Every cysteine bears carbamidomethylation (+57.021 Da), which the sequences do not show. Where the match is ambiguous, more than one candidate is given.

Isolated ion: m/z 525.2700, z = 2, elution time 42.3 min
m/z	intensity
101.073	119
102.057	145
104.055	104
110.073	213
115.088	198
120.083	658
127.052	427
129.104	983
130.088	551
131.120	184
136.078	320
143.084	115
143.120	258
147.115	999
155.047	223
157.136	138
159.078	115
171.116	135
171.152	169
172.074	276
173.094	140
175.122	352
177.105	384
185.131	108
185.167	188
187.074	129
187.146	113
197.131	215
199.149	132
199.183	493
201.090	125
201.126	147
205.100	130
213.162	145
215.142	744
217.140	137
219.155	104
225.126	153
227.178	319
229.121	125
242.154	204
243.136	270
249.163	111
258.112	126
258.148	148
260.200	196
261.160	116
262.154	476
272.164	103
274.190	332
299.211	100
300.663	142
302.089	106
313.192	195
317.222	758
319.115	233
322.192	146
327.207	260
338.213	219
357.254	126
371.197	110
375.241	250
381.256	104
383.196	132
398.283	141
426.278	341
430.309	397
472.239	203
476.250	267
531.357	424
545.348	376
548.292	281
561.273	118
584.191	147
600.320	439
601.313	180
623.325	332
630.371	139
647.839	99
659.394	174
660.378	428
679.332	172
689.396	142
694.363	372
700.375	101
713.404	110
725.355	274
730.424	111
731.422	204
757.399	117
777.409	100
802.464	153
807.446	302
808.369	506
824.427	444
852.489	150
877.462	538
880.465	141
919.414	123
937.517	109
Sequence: IQEMPEFR
Posterior probability: 0.90
Modified residues: none
Formula: C46H72N12O14S
Mass error: +23.1 ppm
Explained intensity: 11%
Bonds covered: 5 of 7
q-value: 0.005
Order taken from the database: I1-Q2, P5-E6
Labelled peaks: [(120.083, "imm. F"), (175.122, "y1"), (548.292, "y4"), (242.154, "b2"), (679.332, "y5"), (225.126, "b2-NH3"), (322.192, "y2"), (102.057, "imm. E"), (919.414, "y7-NH3"), (101.073, "imm. Q"), (371.197, "b3"), (104.055, "imm. M")]

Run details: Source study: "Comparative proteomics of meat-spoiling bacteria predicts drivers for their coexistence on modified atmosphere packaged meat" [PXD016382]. Sample conditions: material: bacterial cells; medium: meat simulation medium; time: exponential growth phase. The proteins underwent trypsin digestion. MS/MS on Q Exactive HF-X, fragmentation by HCD.